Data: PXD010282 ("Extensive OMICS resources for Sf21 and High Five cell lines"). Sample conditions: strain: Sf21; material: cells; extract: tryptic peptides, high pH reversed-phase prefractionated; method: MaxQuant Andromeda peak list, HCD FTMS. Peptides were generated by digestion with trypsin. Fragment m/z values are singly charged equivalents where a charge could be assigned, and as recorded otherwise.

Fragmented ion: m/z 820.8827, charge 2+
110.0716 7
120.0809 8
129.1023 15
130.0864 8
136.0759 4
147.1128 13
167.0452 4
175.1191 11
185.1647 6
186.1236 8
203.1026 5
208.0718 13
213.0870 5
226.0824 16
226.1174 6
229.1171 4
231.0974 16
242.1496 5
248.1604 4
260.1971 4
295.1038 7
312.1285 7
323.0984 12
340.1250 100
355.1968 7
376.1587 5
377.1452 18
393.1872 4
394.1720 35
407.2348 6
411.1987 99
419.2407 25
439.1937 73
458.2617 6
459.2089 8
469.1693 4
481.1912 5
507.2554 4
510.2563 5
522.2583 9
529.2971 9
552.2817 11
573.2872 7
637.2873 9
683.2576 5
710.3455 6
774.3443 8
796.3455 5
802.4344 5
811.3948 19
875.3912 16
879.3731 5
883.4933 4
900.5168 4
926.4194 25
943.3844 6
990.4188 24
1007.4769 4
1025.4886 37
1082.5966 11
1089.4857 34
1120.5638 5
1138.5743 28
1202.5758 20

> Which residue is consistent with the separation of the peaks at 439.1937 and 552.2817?
The step is 113.0880; leucine or isoleucine (L/I) has residue mass 113.0841 and matches it.

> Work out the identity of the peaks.
110.0716: Imm-H; 129.1023: y1-H2O; 130.0864: y1-NH3; 147.1128: y1; 208.0718: b2-H2O; 226.0824: b2; 260.1971: y2; 312.1285: a3; 323.0984: b3-NH3; 340.1250: b3; 407.2348: y3; 411.1987: a4; 439.1937: b4; 458.2617: y4-CH4SO; 469.1693: int DTHD; 522.2583: y4; 552.2817: b5; 573.2872: y5-CH4SO; 637.2873: y5; 710.3455: y6-CH4SO; 774.3443: y6; 811.3948: y7-CH4SO; 875.3912: y7; 926.4194: y8-CH4SO; 990.4188: y8; 1025.4886: y9-CH4SO; 1089.4857: y9; 1138.5743: y10-CH4SO; 1202.5758: y10

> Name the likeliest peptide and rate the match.
[Gln->pyro-Glu]-QNNVIVDTHDDM[Oxidation]LK 99%

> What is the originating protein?
tRNA(His) guanylyltransferase (LOC118273200, A0A9R0EMZ7, Spodoptera frugiperda), residues 248 to 261 (shared; other genes: 1).

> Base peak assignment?
m/z 340.1250: b3, the first 3 residues (QNN), charge 1+.